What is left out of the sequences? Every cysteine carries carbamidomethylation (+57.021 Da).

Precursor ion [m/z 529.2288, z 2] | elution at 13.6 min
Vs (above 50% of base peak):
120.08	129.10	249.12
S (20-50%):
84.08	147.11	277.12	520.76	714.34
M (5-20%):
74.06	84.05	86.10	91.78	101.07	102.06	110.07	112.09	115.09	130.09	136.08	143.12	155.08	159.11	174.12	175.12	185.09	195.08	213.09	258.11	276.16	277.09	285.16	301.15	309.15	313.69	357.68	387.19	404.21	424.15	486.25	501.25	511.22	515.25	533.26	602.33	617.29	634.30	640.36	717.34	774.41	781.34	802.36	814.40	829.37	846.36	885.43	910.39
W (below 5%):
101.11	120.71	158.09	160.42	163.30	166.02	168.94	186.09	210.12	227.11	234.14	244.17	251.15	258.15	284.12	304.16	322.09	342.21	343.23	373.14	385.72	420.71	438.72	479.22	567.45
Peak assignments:
Imm-F 120.08
y1-H2O 129.10
a2 249.12
Imm-K-NH3 84.08
y1 147.11
b2 277.12
y6 781.34
y1-NH3 130.09
y6-CH4SO 717.34
Imm-E 102.06
y5 634.30
y4 533.26
Imm-E-H2O 84.05
y3 404.21
Imm-Q 101.07
Imm-T 74.06
y4-H2O 515.25
b3 424.15
y2-H2O 258.15
Imm-K 101.11
Rank 1: FEM(+15.99)TEQEK
Chance of being right: 99%
Theoretical neutral mass: 1056.4434 Da
Error: -0.3 ppm
Matched intensity: 52%
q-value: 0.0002
Source protein: Sarcolemmal membrane-associated protein (Slmap, Q3URD3)
Residues: 785-792
Species: Mus musculus
Precursor neutral mass: 1056.443 Da
Order not shown by the fragments: F1-E2, Q6-E7

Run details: The sample analysed here came from Mus musculus. The sample: material: retina; genotype: Pde6b rd10 homozygous; health: retinitis pigmentosa model; time: postnatal day 38; setting: dark rearing to postnatal day 28, then cyclic light rearing for 9 days; sex: male. Digested with trypsin. MS instrument: Q Exactive | fragmentation: HCD.